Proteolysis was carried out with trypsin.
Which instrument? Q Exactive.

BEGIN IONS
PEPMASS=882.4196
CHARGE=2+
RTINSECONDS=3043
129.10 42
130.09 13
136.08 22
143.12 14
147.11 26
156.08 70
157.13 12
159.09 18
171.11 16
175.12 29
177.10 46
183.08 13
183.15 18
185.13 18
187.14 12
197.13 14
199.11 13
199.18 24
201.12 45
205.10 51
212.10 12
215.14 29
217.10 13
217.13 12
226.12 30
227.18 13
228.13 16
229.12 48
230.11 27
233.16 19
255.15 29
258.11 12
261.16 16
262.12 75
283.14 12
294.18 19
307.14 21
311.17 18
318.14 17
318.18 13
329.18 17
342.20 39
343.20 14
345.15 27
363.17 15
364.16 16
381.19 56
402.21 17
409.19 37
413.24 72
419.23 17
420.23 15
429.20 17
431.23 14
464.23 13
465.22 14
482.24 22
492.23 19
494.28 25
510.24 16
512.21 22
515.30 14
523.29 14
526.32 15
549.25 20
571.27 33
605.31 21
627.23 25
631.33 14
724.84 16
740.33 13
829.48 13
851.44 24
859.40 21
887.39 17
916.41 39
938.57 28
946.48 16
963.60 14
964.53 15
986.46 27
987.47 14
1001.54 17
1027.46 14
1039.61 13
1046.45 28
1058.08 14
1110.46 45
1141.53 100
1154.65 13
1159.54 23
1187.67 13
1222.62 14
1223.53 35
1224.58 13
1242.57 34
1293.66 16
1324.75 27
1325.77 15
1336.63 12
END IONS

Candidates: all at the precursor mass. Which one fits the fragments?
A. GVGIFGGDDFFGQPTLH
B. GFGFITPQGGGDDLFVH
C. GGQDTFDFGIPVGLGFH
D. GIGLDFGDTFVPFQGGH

B

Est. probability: 99%
Peak identities: 156.08 [y1] | 177.10 [a2] | 205.10 [b2] | 255.15 [y2] | 262.12 [b3] | 283.14 [int PQG] | 318.18 [int GFI] | 381.19 [a4] | 402.21 [y3] | 409.19 [b4] | 419.23 [int GFIT] | 512.21 [int PQGGGD] | 515.30 [y4] | 571.27 [y11 2+] | 605.31 [b6-H2O] | 859.40 [y8] | 916.41 [y9] | 1141.53 [y11] | 1242.57 [y12]